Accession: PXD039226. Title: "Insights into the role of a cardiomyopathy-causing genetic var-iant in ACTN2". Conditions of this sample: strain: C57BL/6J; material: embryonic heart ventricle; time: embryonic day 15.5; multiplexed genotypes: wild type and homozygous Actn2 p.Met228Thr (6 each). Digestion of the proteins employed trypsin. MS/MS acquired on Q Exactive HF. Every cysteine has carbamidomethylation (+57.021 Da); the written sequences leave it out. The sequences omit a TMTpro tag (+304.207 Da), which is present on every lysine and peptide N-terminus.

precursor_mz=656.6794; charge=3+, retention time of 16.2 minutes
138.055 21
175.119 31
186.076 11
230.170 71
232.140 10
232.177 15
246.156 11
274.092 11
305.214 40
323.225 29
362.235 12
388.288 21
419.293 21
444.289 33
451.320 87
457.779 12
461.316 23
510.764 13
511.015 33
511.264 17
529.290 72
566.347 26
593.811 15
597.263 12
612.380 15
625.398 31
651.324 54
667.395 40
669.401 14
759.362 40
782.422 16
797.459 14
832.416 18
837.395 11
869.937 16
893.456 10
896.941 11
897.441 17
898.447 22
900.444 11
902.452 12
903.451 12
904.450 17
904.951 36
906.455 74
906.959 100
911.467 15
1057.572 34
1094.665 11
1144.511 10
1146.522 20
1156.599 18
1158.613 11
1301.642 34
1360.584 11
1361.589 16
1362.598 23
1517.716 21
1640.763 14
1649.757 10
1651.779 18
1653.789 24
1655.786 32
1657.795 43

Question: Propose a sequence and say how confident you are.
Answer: RPAGQQDEDTDK (confidence 0.99)

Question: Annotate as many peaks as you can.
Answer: y1 451.32; y2 566.35; y3 667.40; y4 782.42; y5 911.47; b1 461.32; b7 1057.57; b7²⁺ 529.29; b8²⁺ 593.81; b9 1301.64; b9²⁺ 651.32; b11 1517.72; b11²⁺ 759.36; y5-H2O 893.46; b3-NH3 612.38; b4-NH3 669.40; b5-NH3 797.46; internal-PAGQQD 597.26; intact tag 305.21

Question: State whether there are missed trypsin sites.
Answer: The peptide contains none.

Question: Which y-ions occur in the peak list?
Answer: y1, y2, y3, y4 and y5.

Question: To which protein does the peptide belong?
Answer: V-type proton ATPase subunit a (Tcirg1, Q91W06), residues 669 to 680.

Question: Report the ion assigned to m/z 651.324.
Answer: Ion: b9²⁺. m/z: 651.324. Corresponds to the first 9 residues (RPAGQQDED), charge 2+.